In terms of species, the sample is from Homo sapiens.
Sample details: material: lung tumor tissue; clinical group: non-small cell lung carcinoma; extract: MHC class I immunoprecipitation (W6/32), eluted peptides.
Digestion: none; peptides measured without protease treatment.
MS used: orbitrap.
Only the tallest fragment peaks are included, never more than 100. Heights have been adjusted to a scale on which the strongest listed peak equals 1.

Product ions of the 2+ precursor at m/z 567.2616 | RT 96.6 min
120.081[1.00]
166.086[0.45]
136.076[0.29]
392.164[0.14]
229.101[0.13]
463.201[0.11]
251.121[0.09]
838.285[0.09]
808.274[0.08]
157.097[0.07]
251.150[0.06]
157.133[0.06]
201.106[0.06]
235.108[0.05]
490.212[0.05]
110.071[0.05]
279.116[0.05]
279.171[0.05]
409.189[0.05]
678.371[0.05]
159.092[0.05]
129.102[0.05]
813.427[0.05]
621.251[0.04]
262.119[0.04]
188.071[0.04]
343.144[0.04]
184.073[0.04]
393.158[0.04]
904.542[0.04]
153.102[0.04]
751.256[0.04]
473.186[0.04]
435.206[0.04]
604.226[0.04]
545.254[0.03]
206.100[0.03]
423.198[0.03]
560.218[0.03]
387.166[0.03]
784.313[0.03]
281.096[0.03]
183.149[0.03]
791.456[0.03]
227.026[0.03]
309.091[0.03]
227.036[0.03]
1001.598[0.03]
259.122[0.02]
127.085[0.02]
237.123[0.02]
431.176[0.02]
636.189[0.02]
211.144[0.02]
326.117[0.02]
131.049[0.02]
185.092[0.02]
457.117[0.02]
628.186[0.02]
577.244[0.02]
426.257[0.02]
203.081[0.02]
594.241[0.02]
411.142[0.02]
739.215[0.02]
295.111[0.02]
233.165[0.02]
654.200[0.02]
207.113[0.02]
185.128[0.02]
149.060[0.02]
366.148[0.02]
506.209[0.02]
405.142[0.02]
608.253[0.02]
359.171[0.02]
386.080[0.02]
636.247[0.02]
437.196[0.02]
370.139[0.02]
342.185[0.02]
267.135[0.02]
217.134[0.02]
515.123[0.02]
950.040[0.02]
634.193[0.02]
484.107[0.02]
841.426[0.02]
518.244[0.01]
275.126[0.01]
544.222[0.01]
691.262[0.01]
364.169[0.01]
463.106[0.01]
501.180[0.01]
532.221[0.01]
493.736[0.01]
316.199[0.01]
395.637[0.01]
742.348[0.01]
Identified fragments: {"166.086": "y1", "279.171": "y2", "279.116": "b2", "393.158": "b3", "490.212": "b4", "621.251": "b5", "784.313": "b6", "473.186": "b4-NH3", "604.226": "b5-NH3", "251.121": "a2", "157.133": "int(AL-CO)", "185.128": "int(AL)", "201.106": "int(PM-CO)", "207.113": "int(YA-CO)", "229.101": "int(PM)", "235.108": "int(YA)", "262.119": "int(FN)", "295.111": "int(MY)", "343.144": "int(NPM)", "359.171": "int(FNP)", "366.148": "int(MYA)", "392.164": "int(PMY)", "463.201": "int(PMYA)", "506.209": "int(NPMY)", "120.081": "F immonium", "136.076": "Y immonium"}
Sequence: MFNPMYALF - firm
PTMs: none; Chemical formula: C55H76N10O12S2; Calculated mass: 1132.5086 Da; Intensity explained: 59%; Bonds covered: 7 of 8; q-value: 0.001; Protein match: E3 ubiquitin-protein ligase HUWE1 (HUWE1, Q7Z6Z7); Taxon: Homo sapiens; Order not shown by the fragments: M1-F2